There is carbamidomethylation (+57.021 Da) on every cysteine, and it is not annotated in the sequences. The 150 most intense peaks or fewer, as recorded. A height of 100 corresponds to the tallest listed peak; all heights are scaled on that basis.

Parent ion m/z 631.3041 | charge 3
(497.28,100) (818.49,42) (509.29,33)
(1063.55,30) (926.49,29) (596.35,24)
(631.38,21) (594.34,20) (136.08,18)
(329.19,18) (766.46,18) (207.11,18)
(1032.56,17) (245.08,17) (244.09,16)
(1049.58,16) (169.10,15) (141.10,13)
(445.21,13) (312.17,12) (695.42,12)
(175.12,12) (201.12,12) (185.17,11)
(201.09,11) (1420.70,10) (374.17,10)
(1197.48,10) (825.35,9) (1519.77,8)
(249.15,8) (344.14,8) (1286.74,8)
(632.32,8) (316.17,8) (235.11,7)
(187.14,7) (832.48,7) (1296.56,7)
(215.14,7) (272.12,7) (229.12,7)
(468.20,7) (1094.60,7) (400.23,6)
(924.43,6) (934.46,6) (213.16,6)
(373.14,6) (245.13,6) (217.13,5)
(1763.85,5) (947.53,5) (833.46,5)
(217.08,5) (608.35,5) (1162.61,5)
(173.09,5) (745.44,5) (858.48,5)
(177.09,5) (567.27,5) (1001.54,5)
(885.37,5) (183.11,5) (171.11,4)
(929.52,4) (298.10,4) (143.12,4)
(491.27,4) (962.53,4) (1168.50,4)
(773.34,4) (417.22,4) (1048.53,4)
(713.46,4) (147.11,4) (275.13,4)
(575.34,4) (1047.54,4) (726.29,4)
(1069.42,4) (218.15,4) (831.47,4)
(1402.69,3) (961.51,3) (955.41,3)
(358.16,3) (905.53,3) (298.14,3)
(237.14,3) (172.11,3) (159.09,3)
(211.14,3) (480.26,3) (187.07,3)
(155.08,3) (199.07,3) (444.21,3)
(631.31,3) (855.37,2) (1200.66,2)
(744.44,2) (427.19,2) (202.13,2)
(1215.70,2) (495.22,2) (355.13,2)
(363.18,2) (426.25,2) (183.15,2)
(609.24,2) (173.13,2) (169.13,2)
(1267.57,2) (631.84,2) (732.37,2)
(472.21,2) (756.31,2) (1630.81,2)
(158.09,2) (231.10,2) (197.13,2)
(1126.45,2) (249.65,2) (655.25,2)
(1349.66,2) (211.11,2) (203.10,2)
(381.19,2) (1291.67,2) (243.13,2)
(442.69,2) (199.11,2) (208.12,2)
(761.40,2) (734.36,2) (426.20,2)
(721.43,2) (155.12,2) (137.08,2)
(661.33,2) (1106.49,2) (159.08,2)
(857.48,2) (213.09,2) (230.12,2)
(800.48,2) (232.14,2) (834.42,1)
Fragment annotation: y1-NH3 at 158.09, y1 at 175.12, y2 at 232.14, b3 at 244.09, y5++ at 249.15, y5++ M+1 at 249.65, y3-NH3 at 312.17, y3 at 329.19, b4-H2O at 355.13, internal EVE at 358.16, b4 at 373.14, y4 at 400.23, a5 at 444.21, internal VHCA at 468.20, b5 at 472.21, y5-NH3 at 480.26, internal EEVH at 495.22, y5 at 497.28, y6 at 596.35, prec+++ at 631.31, y7 at 695.42, y8 at 766.46, y9 at 926.49, y10 at 1063.55, b10 at 1126.45, y11 at 1162.61, b11 at 1197.48, y12 at 1291.67, b12 at 1296.56, y13-H2O at 1402.69, y13 at 1420.70, y14 at 1519.77, y15-H2O at 1630.81, y16 at 1763.85
ID: GADEVEEVHCAVVPAPGR
Confidence in the match: 0.99
Alternative assignments: none close
Theoretical neutral mass: 1890.8894 Da; Share of listed intensity explained: 37%; Bonds covered: 16 of 17; From protein: 8-demethylnovobiocic acid synthase (novL4, A0ABY3Z7V1); Position in protein: 446-463; Taxon: Streptomyces rimosus; Observed mass: 1890.890 Da; Order not shown by the fragments: G1-A2

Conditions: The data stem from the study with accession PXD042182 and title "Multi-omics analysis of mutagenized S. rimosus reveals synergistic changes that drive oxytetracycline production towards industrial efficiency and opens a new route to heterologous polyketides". Biological source: Streptomyces rimosus subsp. rimosus. The sample: material: cells. Proteins were subjected to digestion with trypsin. Mass spectrometer: Q Exactive HF. Fragment m/z values are singly charged equivalents where a charge could be assigned, and as recorded otherwise.